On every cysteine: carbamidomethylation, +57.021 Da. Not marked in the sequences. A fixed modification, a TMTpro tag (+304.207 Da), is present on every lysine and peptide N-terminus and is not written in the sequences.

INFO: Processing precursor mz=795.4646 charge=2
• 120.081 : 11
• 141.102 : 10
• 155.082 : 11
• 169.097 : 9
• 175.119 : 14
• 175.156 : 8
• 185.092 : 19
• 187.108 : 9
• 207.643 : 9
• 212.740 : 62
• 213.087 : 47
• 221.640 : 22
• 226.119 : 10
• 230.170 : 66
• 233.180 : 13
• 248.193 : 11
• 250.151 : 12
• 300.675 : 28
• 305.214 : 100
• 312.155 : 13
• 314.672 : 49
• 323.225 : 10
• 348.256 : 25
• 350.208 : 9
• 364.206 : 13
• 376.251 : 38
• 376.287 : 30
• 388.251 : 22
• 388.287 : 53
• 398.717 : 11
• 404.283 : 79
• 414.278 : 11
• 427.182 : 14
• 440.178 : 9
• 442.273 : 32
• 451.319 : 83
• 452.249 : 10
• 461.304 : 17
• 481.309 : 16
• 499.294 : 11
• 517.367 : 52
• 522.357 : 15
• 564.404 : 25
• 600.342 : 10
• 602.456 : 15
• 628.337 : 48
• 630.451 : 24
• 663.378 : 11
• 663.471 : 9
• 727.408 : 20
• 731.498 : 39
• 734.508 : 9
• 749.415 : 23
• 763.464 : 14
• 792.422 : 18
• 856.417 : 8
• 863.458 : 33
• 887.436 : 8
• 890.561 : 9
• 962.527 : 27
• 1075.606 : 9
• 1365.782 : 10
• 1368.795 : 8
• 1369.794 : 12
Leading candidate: M(ox)FQEAVIK
How sure: 0.90
Mods: oxidation on M1 | Matched intensity: 25% | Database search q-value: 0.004 | Observed mass: 1588.915 Da | Stretches of unproven order: F2-E4
Marked peaks: 120.081: immonium F | 305.214: cleaved tag | 451.319: y1 | 452.249: b1 | 564.404: y2 | 663.378: b3-CH4SO | 663.471: y3 | 734.508: y4 | 763.464: parent-CH4SO 2+ | 792.422: b4-CH4SO | 856.417: b4 | 863.458: b5-CH4SO | 962.527: b6-CH4SO | 1075.606: b7-CH4SO

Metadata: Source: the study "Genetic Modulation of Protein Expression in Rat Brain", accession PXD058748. Sample origin: Rattus norvegicus. Experimental condition: material: whole brain. The digest was prepared with trypsin. Instrument: Orbitrap Fusion (fragmentation by HCD).